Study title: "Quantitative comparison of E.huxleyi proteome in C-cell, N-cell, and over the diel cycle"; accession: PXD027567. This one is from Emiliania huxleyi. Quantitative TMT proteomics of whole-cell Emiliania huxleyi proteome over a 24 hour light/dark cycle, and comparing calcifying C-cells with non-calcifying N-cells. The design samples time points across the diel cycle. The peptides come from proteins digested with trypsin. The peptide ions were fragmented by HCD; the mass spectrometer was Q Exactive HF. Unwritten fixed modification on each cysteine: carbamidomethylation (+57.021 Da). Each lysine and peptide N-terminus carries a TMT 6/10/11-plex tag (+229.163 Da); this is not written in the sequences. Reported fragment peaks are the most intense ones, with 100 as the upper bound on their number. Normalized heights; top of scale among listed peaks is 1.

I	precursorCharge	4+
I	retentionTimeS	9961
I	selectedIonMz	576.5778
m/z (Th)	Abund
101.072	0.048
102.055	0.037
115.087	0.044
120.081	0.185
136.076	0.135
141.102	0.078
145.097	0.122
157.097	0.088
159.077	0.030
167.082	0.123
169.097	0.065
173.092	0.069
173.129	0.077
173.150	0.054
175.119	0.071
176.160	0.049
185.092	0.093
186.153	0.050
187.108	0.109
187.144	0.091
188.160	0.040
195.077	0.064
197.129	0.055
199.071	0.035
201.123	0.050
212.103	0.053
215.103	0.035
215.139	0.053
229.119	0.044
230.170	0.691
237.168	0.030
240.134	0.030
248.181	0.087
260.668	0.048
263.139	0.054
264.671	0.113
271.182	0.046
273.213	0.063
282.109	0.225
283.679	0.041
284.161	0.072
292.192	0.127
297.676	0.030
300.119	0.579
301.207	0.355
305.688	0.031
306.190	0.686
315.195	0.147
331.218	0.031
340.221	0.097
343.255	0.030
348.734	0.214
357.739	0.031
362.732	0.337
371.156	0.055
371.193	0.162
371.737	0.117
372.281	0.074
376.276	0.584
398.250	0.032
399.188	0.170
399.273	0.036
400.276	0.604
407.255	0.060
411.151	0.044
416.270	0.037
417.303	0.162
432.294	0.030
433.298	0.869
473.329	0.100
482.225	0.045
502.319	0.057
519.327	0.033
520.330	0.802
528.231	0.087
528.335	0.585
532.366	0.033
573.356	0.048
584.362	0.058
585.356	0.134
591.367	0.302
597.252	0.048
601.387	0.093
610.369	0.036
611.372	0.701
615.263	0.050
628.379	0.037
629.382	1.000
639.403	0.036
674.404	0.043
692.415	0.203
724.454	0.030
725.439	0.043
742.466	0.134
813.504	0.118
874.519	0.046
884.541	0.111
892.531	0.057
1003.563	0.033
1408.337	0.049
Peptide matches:
1. AVQTLAAPSDVESLTASGK [99%]
Formula: C94[13C]8H173N23[15N]2O34 | Calculated monoisotopic mass: 2302.2786 Da | Mass error: +1.5 ppm | Intensity explained: 71% | Bond coverage: 13 of 18 | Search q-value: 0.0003 | Measured neutral mass: 2302.282 Da | Order not fixed by the main ion series: P8-E12, S13-L14
Fragment assignments:
  629.382 b(4)+
  433.298 y(2)+
  520.330 y(3)+
  611.372 b(4)-H2O+
  230.170 whole tag
  400.276 b(2)+
  528.335 b(3)+
  376.276 y(1)+
  300.119 int PSD
  301.207 b(1)+
  591.367 y(4)+
  282.109 int PSD-H2O
  692.415 y(5)+
  399.188 int PSDV
  742.466 b(5)+
  167.082 int PS-H2O
  145.097 int TA-CO
  813.504 b(6)+
  884.541 b(7)+
  187.108 int DV-CO
  601.387 a(4)+
  185.092 int PS
  187.144 int TL-CO
  157.097 int PS-CO
  528.231 int PSDVE
  141.102 int AP-CO
  173.129 int SL-CO
  372.281 a(2)+
  173.092 int TA
  169.097 int AP
  273.213 a(1)+
  892.531 y(7)+
  502.319 y(3)-H2O+
  197.129 int TL-H2O
  371.156 int APSD
  215.139 int TL
  201.123 int SL
  615.263 int PSDVES
  101.072 imm. Q
  260.668 y(3)++
  573.356 y(4)-H2O+
  874.519 y(7)-H2O+
  229.119 int VE
  725.439 b(5)-NH3+
  674.404 y(5)-H2O+
  416.270 y(2)-NH3+
  102.055 imm. E
  215.103 int DV
  1003.563 y(8)-H2O+
  724.454 b(5)-H2O+
  159.077 int AS
  240.134 int AAP